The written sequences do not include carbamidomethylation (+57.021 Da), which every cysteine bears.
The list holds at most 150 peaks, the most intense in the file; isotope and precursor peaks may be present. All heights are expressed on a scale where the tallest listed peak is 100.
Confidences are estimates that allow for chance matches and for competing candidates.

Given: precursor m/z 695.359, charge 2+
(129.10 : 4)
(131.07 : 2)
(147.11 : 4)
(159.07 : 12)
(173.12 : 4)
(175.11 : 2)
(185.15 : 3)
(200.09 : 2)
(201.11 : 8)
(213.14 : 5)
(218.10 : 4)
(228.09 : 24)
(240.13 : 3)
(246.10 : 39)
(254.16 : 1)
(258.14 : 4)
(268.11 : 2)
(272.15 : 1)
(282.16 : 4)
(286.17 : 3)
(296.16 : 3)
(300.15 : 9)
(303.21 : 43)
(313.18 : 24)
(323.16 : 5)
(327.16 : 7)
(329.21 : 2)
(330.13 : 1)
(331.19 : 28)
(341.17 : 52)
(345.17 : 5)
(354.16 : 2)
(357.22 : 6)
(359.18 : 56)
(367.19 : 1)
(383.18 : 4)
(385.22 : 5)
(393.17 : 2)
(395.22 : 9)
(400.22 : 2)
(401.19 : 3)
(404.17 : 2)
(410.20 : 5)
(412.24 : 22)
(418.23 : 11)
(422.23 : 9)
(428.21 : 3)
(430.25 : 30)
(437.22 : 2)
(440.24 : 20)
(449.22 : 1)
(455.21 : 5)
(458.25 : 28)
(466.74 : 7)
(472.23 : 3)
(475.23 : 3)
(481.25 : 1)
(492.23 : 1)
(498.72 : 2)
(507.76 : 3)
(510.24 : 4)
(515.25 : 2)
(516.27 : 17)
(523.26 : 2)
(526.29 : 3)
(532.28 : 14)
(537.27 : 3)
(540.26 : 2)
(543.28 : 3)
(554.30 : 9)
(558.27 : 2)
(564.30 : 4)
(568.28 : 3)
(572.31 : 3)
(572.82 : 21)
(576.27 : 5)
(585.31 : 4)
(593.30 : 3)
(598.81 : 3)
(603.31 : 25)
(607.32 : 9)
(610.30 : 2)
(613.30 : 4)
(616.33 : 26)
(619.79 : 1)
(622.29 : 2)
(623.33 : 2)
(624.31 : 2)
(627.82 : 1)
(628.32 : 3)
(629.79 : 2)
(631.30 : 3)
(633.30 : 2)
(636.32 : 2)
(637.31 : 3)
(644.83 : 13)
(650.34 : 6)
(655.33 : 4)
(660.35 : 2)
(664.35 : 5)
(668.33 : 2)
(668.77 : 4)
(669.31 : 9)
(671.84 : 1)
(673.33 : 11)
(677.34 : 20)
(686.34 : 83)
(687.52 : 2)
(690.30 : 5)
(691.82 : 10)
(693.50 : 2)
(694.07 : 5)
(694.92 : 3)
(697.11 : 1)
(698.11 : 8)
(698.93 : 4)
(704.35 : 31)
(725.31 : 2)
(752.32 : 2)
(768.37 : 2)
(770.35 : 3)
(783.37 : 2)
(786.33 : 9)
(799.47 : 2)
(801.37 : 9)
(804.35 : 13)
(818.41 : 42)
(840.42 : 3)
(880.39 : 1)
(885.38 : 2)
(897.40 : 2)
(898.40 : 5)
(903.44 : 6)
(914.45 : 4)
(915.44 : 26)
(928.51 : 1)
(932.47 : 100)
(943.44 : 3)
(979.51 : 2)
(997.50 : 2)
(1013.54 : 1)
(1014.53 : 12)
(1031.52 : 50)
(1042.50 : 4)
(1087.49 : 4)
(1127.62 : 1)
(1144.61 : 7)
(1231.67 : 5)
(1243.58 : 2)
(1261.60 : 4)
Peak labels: b8 (932.47); p-H2O++ (686.34); y3 (359.18); y3-H2O (341.17); b9 (1031.52); y2 (246.10); y6 (704.35); y4 (458.25); y2-H2O (228.09); b10++ (572.82); y4-H2O (440.24); b9++ (516.27); b6-NH3 (669.31); b10 (1144.61); a3 (345.17); y11 (1261.60); b2 (258.14); y1-H2O (129.10); y1 (147.11); y11++ (631.30); b2-H2O (240.13)
Candidate sequences:
1) QEDKNAMDVIVK - moderate
2) QEDKANMDVIVK - very low

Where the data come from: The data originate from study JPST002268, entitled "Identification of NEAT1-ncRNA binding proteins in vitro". Taxon: Homo sapiens. Sample details: strain: HEK293T; material: cell lysate; method: QSTAR LC-MS/MS. Digestion protease: trypsin. Expect fragment mass errors of up to 0.5 m/z.